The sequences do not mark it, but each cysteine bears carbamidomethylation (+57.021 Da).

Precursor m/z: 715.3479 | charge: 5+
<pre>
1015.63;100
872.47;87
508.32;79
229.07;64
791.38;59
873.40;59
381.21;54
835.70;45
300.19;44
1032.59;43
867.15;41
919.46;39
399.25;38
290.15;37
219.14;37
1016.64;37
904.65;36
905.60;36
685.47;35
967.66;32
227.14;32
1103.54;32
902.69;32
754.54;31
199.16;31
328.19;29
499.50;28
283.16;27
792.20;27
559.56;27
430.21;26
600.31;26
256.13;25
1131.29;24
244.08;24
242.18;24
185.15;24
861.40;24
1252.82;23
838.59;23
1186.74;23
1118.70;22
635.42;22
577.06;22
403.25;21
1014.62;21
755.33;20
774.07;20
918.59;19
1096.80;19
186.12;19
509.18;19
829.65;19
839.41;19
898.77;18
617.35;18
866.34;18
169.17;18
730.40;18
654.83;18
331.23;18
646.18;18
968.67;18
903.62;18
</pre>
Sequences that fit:
1) GGNVFAALIQDQS[Phospho]EEEEEEEK[Label:13C(6)15N(2)]HPPK[Label:13C(6)15N(2)]PAK[Label:13C(6)15N(2)]PEK[Label:13C(6)15N(2)] | secure, 99%
Modifications: phosphorylation on S13, a heavy SILAC label on K21, a heavy SILAC label on K25, a heavy SILAC label on K28 and a heavy SILAC label on K31
Formula: C126[13C]24H235N32[15N]8O57P
Monoisotopic mass: 3571.7025 Da
Explained intensity: 32%
Bonds covered: 13 of 30
Protein match: ATP-binding cassette sub-family F member 1 (ABCF1, Q8NE71)
Residues: 128-158
Protein's organism: Homo sapiens
Neutral mass: 3571.703 Da
Annotation: 229.07 b3, 328.19 b4, 381.21 y3, 508.32 y9++, 577.06 y10++, 600.31 b7-NH3, 617.35 b7, 685.47 y6, 730.40 b8, 774.07 y13++, 838.59 y14++, 918.59 y8, 967.66 y16++, 1015.63 y9, 1016.64 y9 iso1, 1096.80 y18++, 1131.29 y19-H3PO4++, 1252.82 y21-H3PO4++

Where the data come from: The sample originates from Homo sapiens. Recorded on Orbitrap Fusion. The fragment scans are low resolution (about ±0.5 m/z).